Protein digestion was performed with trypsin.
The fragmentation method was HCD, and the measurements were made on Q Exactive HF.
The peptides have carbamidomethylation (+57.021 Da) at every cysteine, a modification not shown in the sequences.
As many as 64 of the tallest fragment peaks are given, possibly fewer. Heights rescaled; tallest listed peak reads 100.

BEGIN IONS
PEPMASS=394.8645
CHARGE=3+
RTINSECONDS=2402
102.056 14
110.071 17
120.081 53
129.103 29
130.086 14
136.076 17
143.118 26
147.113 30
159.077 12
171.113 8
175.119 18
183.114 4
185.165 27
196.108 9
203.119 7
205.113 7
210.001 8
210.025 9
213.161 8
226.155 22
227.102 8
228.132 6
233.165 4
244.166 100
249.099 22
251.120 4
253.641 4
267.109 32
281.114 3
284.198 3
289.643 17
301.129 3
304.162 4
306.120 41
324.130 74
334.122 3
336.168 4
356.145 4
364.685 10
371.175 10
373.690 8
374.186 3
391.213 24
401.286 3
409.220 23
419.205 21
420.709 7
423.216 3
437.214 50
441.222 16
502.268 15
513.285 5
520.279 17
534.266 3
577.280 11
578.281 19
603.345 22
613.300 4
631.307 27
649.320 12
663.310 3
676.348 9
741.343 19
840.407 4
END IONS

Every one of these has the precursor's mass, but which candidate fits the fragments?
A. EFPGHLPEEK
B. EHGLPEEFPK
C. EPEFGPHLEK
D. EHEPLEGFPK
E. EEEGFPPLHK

The answer is B. Matches (b and y ions) = 1 for A, 10 for B, 3 for C, 3 for D and 1 for E.

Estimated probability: 99%
Ions assigned: y1 at 147.113, y2 at 244.166, y4 at 520.279, y5 at 649.320, y6^2 at 373.690, b2 at 267.109, b3 at 324.130, b4 at 437.214, b5 at 534.266, b6 at 663.310, y1-H2O at 129.103, y1-NH3 at 130.086, y2-H2O at 226.155, y4-H2O at 502.268, y5-H2O at 631.307, y6-H2O^2 at 364.685, b2-H2O at 249.099, b3-H2O at 306.120, b4-H2O at 419.205, a1 at 102.056, a4 at 409.220, GL-CO internal at 143.118, GL internal at 171.113, PE internal at 227.102, PEE internal at 356.145, immonium H at 110.071, immonium F at 120.081